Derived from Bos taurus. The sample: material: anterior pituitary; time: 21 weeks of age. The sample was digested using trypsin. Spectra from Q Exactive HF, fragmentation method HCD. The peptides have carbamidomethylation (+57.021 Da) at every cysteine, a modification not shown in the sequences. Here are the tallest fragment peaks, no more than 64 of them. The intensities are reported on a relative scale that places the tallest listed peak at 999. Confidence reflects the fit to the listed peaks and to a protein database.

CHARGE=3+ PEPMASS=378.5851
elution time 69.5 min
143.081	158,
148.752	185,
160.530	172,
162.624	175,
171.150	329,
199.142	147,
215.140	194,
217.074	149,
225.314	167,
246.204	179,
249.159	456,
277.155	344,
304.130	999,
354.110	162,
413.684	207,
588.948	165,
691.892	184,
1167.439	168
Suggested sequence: AAVVLIGLLHK [tentative, 60%]
Precursor neutral mass: 1132.733 Da
Identified fragments:
b2 143.081